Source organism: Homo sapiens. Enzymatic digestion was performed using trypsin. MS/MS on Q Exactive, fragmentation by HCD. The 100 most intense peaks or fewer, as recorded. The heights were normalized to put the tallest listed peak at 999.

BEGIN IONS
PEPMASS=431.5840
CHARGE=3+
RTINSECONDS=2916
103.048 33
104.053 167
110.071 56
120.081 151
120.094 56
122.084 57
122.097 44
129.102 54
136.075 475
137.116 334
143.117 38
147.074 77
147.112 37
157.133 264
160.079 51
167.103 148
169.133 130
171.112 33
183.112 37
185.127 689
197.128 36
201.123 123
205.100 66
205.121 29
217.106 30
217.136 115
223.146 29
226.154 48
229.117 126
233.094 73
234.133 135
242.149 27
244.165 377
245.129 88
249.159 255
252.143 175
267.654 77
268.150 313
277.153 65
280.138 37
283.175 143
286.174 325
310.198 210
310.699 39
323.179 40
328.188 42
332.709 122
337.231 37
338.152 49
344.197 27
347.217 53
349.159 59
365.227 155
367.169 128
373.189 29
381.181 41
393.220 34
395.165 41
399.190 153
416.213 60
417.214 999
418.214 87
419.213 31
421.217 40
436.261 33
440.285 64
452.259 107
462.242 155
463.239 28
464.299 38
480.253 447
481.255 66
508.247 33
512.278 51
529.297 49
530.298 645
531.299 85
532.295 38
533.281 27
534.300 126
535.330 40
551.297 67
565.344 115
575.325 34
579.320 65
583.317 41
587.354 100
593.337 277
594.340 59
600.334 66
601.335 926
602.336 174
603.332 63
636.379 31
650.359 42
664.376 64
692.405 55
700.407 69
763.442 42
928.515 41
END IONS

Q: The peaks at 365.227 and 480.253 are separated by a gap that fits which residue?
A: The gap is 115.026, which matches aspartate (D), residue mass 115.027.

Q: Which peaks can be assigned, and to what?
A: y1 185.127 | y2 286.174 | y3 417.214 | y4 530.298 | y5 601.335 | y6 700.407 | y8 928.515 | b2 229.117 | b3 365.227 | b4 480.253 | b5 593.337 | b6 692.405 | b7 763.442 | b3-18 347.217 | b4-18 462.242 | b5-18 575.325 | a2 201.123 | a3 337.231 | a4 452.259 | a5 565.344 | int. VA-28 143.117 | int. VA 171.112 | int. MT-28 205.100 | int. LM-28 217.136 | int. MT 233.094 | int. LM 245.129 | int. DK(+8.01) 252.143 | int. DIV 328.188 | int. DK(+8.01)D 367.169 | Imm-M 104.053 | y3 13C 418.214 | y3 13C2 419.213 | b4 13C 481.255 | y4 13C 531.299 | b5 13C 594.340 | y5 13C 602.336

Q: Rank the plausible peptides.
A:
#1 LDK(+8.01)DIVALMTR(+10.01) [99%]

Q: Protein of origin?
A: DNA topoisomerase 2-beta (TOP2B, Q02880), residues 252 to 262.

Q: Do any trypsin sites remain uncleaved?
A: None present.

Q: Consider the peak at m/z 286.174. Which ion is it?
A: m/z 286.174: y2, the last 2 residues (TR), charge 1+.

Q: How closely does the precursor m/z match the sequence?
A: Taking 431.5836 as the calculated m/z, the error equals +1.0 ppm.